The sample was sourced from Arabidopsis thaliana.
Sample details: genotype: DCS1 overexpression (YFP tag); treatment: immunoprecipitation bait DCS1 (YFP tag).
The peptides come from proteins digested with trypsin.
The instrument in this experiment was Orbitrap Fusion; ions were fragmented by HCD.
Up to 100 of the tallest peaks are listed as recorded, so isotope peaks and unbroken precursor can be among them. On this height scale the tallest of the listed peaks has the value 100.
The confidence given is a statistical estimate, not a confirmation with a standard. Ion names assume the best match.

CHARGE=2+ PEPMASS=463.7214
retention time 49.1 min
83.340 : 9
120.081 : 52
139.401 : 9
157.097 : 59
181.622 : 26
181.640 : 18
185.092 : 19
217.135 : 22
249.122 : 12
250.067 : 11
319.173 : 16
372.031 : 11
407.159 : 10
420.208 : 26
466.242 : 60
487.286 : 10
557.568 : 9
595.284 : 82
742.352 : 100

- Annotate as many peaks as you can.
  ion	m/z
y3 +SGR	319.173
y4 +F	466.242
y5 +E	595.284
y6 +F	742.352
y7++ +P	420.208
b2 +SP	185.092
a2	157.097
imm(F)	120.081

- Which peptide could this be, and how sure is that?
  SPFEFSGR (99%)

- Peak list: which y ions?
  y3, y4, y5, y6 and y7.

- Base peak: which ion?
  The identity of the m/z 742.352 peak is y6: the last 6 residues (FEFSGR), charge 1+.